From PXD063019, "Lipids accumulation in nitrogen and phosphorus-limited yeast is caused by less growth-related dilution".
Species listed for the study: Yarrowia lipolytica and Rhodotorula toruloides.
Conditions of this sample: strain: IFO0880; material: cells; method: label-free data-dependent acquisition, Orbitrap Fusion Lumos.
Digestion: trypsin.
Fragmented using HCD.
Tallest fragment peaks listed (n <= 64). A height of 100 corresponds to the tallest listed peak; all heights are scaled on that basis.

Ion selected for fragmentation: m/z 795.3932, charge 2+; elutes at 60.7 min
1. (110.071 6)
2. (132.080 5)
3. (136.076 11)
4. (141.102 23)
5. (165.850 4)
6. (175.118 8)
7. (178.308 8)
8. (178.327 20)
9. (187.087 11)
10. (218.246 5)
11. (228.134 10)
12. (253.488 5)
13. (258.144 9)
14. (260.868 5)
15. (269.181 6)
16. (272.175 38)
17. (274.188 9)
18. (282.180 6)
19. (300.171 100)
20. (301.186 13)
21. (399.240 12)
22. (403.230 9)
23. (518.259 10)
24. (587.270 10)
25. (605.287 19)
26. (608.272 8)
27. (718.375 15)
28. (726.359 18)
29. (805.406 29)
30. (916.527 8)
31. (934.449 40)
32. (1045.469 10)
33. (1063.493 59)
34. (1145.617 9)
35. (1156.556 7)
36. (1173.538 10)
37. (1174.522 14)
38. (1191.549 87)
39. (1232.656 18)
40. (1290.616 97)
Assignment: LWVQEESLSDEVR
Estimated probability: 99%
Theoretical neutral mass: 1588.7733 Da | Explained intensity: 71% | Bond coverage: 11 of 12 | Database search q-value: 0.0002 | Order not shown by the fragments: L1-W2
Interpreted peaks:
- y1+, 175.118
- internal-VQ, 228.134
- a2+, 272.175
- y2+, 274.188
- b2+, 300.171
- b3+, 399.240
- y3+, 403.230
- y4+, 518.259
- y5+, 605.287
- y6+, 718.375
- y7+, 805.406
- y8+, 934.449
- y9+, 1063.493
- y10-H2O+, 1173.538
- y10-NH3+, 1174.522
- y10+, 1191.549
- y11+, 1290.616